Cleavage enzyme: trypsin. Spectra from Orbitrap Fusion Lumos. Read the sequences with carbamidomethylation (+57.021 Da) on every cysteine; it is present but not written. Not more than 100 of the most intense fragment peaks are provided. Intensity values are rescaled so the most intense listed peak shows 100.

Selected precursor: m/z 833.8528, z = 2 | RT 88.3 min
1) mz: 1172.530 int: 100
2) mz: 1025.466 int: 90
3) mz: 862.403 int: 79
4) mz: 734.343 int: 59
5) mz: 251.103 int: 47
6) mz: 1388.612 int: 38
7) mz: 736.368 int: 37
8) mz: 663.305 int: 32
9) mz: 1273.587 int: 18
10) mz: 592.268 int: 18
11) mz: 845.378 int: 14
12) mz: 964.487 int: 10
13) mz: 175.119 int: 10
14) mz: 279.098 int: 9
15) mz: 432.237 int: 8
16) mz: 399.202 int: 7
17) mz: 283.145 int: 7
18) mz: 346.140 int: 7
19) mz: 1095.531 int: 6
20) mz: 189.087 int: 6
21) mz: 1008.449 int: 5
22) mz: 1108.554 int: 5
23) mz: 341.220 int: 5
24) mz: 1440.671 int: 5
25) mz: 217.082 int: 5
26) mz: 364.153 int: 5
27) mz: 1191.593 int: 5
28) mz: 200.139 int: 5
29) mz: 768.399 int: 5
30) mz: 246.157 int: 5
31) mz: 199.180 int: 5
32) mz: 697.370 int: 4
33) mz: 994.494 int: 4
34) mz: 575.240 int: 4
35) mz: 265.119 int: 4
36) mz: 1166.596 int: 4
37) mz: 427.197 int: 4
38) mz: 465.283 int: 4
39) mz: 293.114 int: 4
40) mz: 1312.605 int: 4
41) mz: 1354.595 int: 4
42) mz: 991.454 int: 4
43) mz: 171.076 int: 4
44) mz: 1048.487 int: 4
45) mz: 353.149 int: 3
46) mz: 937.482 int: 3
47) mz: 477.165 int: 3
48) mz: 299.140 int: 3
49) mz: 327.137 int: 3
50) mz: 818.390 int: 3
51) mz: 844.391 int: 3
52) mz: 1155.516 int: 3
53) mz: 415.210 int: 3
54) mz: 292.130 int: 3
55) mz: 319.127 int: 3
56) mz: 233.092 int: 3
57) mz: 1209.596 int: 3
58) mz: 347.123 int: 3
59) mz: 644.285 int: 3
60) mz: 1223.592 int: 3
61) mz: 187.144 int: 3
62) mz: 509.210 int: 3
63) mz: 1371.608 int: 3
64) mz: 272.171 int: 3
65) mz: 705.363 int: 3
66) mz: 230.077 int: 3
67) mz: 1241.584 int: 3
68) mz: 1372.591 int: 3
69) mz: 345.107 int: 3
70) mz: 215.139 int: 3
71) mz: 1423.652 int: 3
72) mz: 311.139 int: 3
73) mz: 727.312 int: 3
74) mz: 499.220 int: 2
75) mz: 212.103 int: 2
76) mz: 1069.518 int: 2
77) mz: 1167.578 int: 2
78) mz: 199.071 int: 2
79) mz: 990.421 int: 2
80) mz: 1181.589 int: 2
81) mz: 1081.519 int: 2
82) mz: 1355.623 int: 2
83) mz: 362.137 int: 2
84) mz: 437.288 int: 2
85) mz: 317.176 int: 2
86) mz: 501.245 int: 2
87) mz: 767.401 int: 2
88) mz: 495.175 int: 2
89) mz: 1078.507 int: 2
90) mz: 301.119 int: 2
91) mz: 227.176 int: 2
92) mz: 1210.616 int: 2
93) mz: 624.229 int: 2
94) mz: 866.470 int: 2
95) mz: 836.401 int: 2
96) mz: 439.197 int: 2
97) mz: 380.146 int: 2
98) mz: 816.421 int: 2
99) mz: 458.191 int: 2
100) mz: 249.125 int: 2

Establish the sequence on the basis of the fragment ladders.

The precursor, m/z 833.8528 with charge state 2+, has neutral mass 1665.691 Da.

The y-ion series, read from the C-terminus, with a start of 19.018 (water plus a proton):
y1 175.119: +156.101 = R
y2 246.157: +71.038 = A
y3 432.237: +186.080 = W
y4 592.268: +160.031 = C(+57.02)
y5 663.305: +71.037 = A
y6 734.343: +71.038 = A
y7 862.403: +128.060 = Q
y8 1025.466: +163.063 = Y
y9 1172.530: +147.064 = F
y10 1273.587: +101.057 = T
y11 1388.612: +115.025 = a mass that would fit D
From the final y ion to the whole peptide (MH+): 278.09 = a gap (could be D + Y, or M + M(+15.99), in either order)

Take a proton (1.007) as the start and read the b series from the N-terminus:
b2 279.098: +278.091 = a gap (could be D + Y, or F + M, or M + M(+15.99), in either order)
b4 495.175: +216.077 = a gap (could be D + T, or E + S, in either order)

That gives {278.091}{115.025}TFYQAACWAR; these steps do not settle the rest.

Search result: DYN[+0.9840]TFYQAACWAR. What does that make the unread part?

- DY: calculated 278.090, observed 278.091
- N[+0.9840]: calculated 115.027, observed 115.025
The whole peptide comes to 1665.688 Da, against 1665.691 measured.

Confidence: 0.99
Fragment assignments: y9 (1172.530), y8 (1025.466), y7 (862.403), y6 (734.343), a2 (251.103), y11 (1388.612), y5 (663.305), y10 (1273.587), y4 (592.268), y7-NH3 (845.378), y1 (175.119), b2 (279.098), y3 (432.237), internal FY-CO (283.145), internal N[+0.9840]TF-H2O (346.140), internal N[+0.9840]T-CO (189.087), y8-NH3 (1008.449), internal N[+0.9840]T (217.082), internal N[+0.9840]TF (364.153), y2 (246.157), y4-NH3 (575.240), b4-H2O (477.165), y9-NH3 (1155.516), y3-NH3 (415.210), internal YQ (292.130), internal FY (311.139), internal N[+0.9840]T-H2O (199.071), internal YN[+0.9840]T-H2O (362.137), b4 (495.175), b5-H2O (624.229), internal FYQ (439.197), internal YN[+0.9840]T (380.146), internal TF (249.125)